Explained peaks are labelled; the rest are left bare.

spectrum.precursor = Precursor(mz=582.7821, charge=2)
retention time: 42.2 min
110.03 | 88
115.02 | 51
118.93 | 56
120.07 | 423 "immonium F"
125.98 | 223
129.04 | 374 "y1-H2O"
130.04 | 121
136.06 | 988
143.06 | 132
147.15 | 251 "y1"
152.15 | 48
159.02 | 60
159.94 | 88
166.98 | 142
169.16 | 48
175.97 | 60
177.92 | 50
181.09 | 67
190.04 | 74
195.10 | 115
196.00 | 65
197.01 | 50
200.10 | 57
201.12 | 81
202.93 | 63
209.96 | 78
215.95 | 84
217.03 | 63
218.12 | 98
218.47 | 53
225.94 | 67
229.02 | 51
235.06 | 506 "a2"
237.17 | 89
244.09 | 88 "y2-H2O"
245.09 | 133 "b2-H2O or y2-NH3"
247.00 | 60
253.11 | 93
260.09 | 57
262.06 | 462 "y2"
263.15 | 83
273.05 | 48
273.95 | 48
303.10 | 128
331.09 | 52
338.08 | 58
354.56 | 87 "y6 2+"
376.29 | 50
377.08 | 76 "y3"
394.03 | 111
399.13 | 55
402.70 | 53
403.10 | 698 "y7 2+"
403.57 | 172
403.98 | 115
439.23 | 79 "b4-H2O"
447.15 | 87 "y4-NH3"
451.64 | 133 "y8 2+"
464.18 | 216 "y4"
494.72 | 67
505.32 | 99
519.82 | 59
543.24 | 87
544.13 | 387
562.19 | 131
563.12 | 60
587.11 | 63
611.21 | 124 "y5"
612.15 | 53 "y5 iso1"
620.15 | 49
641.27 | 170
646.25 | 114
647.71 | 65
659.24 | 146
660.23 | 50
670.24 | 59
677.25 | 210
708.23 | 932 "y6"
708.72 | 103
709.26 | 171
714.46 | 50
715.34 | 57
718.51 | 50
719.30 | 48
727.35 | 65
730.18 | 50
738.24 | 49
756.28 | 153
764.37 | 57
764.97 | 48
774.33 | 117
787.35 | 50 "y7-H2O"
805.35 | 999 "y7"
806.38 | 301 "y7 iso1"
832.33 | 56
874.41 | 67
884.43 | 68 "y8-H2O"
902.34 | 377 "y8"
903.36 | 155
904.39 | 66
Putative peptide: YVPPPFSDDK
Reliability: firm
Calculated mass: 1163.5499 Da; Precursor error: -0.2 ppm; Intensity explained: 46%; Backbone bonds with an ion: 8 of 9; Precursor neutral mass: 1163.550 Da; Peptide ends: one end was not made by the enzyme; Order not fixed by the main ion series: Y1-V2

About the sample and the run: Protease for the digest: trypsin. Fragmentation | HCD. Fragments were measured at unit resolution, so match them within 0.5 m/z.